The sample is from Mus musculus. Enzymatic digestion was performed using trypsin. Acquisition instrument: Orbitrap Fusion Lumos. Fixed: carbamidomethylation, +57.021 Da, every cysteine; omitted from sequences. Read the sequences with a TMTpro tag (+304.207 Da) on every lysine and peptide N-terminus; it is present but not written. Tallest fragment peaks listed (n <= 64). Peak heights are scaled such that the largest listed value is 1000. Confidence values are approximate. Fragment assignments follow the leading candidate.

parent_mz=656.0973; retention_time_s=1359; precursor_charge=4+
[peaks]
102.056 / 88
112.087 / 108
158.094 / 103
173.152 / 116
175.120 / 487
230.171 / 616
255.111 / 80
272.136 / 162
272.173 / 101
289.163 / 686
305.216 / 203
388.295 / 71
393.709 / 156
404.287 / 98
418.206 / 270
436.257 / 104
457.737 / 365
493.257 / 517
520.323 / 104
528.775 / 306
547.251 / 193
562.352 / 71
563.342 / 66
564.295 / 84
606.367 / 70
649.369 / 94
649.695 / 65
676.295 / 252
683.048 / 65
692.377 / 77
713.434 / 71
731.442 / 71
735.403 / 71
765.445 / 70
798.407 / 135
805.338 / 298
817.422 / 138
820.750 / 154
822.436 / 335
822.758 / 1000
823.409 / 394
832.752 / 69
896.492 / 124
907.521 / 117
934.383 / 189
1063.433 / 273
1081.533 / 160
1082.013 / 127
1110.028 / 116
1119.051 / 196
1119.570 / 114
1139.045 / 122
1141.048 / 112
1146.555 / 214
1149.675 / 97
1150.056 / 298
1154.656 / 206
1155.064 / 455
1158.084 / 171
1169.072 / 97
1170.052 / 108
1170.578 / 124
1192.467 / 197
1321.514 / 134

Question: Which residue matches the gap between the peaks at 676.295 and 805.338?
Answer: Peak-to-peak difference 129.043; matches glutamate (E), residue mass 129.043.

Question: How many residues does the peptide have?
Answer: Residues: 13.

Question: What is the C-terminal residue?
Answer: Arginine (R).

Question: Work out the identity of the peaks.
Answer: y(1) +R at 175.120; y(2) +N at 289.163; y(3) +E at 418.206; y(4) +E at 547.251; y(5) +E at 676.295; y(6) +E at 805.338; y(7) +E at 934.383; y(8) +E at 1063.433; y(9) +E at 1192.467; y(10) +E at 1321.514; b(1) +M at 436.257; b(5)+++ at 520.323; b(6)+++ +E at 563.342; b(8)+++ +EE at 649.369; b(9)+++ +E at 692.377; b(10)+++ +E at 735.403; y(1)-NH3 at 158.094; y(2)-NH3 at 272.136; immonium E at 102.056; immonium R-NH3 at 112.087; intact tag at 305.216

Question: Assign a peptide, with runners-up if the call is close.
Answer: MKKEEEEEEEENR
ID confidence: 99%

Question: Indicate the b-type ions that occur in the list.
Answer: b1, b5, b6, b8, b9 and b10.

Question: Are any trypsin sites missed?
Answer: The missed-cleavage count is 2, with no cut after K2 and K3.

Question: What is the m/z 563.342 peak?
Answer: The ion b(6)+++ gives the peak at m/z 563.342; it corresponds to the first 6 residues (MKKEEE), charge 3+.

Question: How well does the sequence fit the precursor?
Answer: The calculated m/z comes out at 656.0941, for an error of +4.9 ppm.